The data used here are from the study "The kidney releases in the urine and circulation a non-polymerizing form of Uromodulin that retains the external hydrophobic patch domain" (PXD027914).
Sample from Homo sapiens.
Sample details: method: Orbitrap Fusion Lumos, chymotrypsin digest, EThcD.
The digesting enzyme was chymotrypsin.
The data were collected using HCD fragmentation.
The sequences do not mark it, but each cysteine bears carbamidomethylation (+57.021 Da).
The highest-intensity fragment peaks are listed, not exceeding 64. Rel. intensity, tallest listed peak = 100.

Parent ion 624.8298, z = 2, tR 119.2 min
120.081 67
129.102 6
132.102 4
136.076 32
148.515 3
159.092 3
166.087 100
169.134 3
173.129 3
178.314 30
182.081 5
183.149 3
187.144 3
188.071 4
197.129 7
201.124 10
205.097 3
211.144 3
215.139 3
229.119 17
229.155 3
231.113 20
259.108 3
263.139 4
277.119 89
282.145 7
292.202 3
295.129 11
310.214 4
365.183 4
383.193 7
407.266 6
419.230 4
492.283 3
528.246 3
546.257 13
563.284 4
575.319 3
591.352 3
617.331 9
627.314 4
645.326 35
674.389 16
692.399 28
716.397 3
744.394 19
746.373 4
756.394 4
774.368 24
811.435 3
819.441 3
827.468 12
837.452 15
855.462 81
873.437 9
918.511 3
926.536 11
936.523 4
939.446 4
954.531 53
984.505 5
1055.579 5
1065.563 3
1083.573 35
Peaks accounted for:
166.087 y1
295.129 y2
939.446 y8
197.129 b2
310.214 b3
407.266 b4
591.352 b6
692.399 b7
855.462 b8
954.531 b9
1083.573 b10
277.119 y2-H2O
292.202 b3-H2O
674.389 b7-H2O
837.452 b8-H2O
936.523 b9-H2O
1065.563 b10-H2O
169.134 a2
827.468 a8
926.536 a9
1055.579 a10
183.149 int(PL-CO)
201.124 int(VE-CO)
211.144 int(PL)
229.119 int(VE)
263.139 int(YV)
282.145 int(PPS)
383.193 int(PPST)
492.283 int(PLPPS)
546.257 int(PPSTY)
645.326 int(PPSTYV)
120.081 imm. F
136.076 imm. Y
Ranked matches:
  VPLPPSTYVEF: 0.99
Modifications: none; Formula: C61H89N11O17; Monoisotopic mass: 1247.6438 Da; Precursor mass error: +1.0 ppm; Share of listed intensity explained: 78%; Taxon: Homo sapiens; Neutral mass: 1247.645 Da